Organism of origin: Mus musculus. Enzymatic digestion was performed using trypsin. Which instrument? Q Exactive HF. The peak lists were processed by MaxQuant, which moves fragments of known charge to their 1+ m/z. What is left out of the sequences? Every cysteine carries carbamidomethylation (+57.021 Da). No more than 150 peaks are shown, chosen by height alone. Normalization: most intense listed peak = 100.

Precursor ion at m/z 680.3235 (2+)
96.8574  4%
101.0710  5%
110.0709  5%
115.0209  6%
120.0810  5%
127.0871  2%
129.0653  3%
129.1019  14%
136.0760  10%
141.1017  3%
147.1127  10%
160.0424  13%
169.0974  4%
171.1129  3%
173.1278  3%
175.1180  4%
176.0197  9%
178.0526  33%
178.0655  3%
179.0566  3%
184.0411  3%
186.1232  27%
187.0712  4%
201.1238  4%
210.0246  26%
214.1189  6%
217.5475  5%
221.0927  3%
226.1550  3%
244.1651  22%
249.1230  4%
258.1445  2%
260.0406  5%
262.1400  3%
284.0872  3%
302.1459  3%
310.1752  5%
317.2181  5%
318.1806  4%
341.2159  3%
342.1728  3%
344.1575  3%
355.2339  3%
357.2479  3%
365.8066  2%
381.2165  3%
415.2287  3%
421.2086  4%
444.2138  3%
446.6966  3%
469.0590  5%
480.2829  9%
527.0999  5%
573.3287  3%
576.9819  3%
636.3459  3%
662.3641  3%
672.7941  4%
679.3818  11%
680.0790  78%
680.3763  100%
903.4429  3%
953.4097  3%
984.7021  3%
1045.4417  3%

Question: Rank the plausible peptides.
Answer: {"NVQDGASDSEIPK": "very strong, 99%"}

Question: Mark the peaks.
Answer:
101.0710	immonium Q
129.1019	y1-H2O
147.1127	y1
186.1232	a2
214.1189	b2
226.1550	y2-H2O
244.1651	y2
342.1728	b3
357.2479	y3
573.3287	y5
903.4429	y9